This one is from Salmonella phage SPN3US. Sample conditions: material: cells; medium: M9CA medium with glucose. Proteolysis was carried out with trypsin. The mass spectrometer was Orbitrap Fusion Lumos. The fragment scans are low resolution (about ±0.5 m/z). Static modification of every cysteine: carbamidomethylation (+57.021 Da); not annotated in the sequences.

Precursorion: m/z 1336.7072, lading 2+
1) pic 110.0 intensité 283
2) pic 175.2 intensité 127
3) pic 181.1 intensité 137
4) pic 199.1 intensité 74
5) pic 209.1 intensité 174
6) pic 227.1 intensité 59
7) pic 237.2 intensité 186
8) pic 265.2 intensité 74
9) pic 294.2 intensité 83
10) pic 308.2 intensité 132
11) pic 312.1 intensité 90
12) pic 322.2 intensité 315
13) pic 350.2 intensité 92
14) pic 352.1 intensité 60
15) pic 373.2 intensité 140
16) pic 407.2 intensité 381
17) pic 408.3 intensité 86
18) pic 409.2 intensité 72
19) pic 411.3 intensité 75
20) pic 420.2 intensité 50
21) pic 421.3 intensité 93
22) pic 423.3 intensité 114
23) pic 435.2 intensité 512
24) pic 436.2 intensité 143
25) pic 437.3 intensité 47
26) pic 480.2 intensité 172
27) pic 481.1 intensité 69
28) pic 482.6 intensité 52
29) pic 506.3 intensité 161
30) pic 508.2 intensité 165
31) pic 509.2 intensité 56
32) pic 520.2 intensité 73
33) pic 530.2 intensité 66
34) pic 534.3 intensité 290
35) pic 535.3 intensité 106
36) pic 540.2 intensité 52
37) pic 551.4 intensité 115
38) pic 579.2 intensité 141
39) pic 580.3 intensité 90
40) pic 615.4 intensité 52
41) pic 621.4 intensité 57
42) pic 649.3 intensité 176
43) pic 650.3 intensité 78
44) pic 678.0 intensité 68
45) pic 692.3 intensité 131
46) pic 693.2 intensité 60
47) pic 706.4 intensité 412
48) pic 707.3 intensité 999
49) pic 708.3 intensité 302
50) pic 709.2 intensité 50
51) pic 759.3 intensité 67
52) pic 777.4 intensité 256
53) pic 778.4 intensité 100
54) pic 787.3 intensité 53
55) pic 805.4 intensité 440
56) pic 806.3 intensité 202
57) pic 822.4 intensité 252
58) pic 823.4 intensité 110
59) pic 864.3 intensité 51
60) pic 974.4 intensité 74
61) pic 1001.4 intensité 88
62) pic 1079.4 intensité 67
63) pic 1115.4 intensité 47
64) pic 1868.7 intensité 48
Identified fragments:
110.0	imm(H)
175.2	y1
199.1	a2
209.1	b2-H2O
227.1	b2
407.2	a4
435.2	b4
436.2	b4 13C
506.3	a5
534.3	b5
535.3	b5 13C
621.4	a6
649.3	b6
650.3	y5
706.4	b7
707.3	y6
708.3	y6 13C
777.4	a8
787.3	b8-H2O
805.4	b8
806.3	b8 13C
822.4	y7
823.4	y7 13C
1001.4	b10
1079.4	y10
Best match: IIAHVDGVPVLTSQYGTVN(+0.98)GQYALR
Confidence: 0.95
Molecular formula: C120H190N32O37 | Theoretical neutral mass: 2671.3970 Da | Bond coverage: 12 of 24 | Neutral mass: 2671.400 Da | Residues whose order the peaks leave open: A3-H4, P9-V10, L11-Y15, G16-V18, Q21-L24